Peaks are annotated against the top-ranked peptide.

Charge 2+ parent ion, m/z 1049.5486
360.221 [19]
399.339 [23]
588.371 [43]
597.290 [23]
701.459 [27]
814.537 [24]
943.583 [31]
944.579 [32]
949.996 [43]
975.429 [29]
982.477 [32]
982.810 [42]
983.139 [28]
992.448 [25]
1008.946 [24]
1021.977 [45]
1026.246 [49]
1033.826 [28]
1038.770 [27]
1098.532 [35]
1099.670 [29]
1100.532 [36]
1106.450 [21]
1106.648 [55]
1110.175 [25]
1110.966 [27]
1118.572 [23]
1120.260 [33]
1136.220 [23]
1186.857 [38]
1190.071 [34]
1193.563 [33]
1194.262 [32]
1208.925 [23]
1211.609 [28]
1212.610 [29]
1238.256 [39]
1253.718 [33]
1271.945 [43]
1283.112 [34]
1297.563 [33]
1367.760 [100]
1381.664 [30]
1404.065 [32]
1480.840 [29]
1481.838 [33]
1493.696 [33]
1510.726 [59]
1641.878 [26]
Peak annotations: 588.371 y5, 701.459 y6, 814.537 y7, 943.583 y8, 1106.648 y9, 1253.718 y10, 1367.760 y11, 1480.840 y12, 992.448 b8, 1510.726 b12, 975.429 b8-NH3, 1493.696 b12-NH3, 944.579 y8+i, 1481.838 y12+i
ID: VTQEC(+57.02)LNFYELIQSLIK
Match probability: 99%
Also possible: none found
PTMs: carbamidomethylation on C5
Precursor mass error: +0.5 ppm
Share of listed intensity explained: 34%
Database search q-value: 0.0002
Taxon: Staphylococcus aureus
Stretches of unproven order: V1-C5, Q13-K17

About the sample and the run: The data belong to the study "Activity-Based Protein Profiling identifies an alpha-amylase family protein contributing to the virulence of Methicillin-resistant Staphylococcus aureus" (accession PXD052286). Origin (species): Staphylococcus aureus. Sample conditions: strain: USA300 JE2; material: cells; medium: tryptic soy agar with 100 mM MgCl2; time: 24 h growth; extract: streptavidin enrichment of probe-labelled proteins. The digest was prepared with trypsin. Recorded with CID fragmentation (instrument: LTQ Orbitrap).